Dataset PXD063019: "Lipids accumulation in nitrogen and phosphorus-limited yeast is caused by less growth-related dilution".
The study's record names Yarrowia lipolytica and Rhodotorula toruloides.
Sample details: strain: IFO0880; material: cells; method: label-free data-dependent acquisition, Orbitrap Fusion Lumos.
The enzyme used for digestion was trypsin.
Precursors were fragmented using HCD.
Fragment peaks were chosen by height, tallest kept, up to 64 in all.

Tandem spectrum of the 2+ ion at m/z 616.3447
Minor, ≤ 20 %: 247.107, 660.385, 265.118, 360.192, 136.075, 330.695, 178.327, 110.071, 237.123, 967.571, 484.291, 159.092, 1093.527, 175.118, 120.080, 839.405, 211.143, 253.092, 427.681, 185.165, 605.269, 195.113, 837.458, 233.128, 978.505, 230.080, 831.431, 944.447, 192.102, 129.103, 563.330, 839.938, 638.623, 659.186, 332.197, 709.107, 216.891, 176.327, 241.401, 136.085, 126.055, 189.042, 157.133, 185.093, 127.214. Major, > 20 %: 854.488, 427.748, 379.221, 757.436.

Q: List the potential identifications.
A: YTIPPPQLFR, near certain, 99%

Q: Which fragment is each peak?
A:
  175.118 y1
  563.330 y4
  660.385 y5
  330.695 y5^2
  757.436 y6
  379.221 y6^2
  854.488 y7
  427.748 y7^2
  967.571 y8
  484.291 y8^2
  265.118 b2
  837.458 y7-NH3
  247.107 b2-H2O
  360.192 b3-H2O
  237.123 a2
  195.113 PP internal
  211.143 IP internal
  120.080 imm. F
  136.075 imm. Y